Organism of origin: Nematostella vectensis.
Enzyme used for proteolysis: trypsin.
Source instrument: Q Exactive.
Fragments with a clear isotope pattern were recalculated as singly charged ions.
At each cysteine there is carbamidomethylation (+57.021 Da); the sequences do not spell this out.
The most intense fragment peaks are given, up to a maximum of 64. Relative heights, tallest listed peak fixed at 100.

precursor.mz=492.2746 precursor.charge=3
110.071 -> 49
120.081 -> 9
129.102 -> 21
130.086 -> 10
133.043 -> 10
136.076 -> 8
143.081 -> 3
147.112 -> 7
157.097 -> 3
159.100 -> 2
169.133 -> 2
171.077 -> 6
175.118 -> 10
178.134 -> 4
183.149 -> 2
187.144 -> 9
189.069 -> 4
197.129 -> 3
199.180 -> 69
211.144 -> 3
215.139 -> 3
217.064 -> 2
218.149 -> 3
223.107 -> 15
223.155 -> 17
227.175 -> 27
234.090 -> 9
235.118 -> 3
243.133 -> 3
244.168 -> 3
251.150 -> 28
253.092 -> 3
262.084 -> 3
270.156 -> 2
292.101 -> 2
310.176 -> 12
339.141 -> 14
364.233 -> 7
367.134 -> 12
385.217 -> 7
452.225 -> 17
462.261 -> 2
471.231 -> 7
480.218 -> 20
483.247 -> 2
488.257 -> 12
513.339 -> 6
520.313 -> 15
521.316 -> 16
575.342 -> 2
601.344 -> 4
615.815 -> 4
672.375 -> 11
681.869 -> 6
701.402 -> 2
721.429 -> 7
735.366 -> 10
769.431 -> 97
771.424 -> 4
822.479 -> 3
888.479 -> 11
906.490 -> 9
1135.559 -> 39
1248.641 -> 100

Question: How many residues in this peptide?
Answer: Its length is 14 residues.

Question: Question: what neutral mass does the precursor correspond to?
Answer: The m/z less the proton mass (1.00728), all multiplied by 3, is 1473.802 Da.

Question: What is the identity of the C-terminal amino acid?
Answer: Arginine, written R.

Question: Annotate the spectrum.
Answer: 1248.641 -> y12, 769.431 -> y7, 199.180 -> a2, 110.071 -> immonium H, 1135.559 -> y11, 227.175 -> b2, 488.257 -> y4, 367.134 -> int(GGDH), 672.375 -> y6, 175.118 -> y1, 906.490 -> y8, 385.217 -> y7^2, 471.231 -> y4-NH3, 615.815 -> y12-H2O^2, 601.344 -> y5, 235.118 -> int(HP), 253.092 -> int(DH)

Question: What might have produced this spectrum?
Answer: LLLGGDHPAIAQNR
Chance of being right: 0.99
Also possible: -

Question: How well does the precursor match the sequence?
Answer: The computed m/z is 492.2757; the error is therefore -2.2 ppm.

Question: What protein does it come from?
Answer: Aspartate aminotransferase (NEMVEDRAFT_v1g246662, A7SPW2), residues 90 to 103.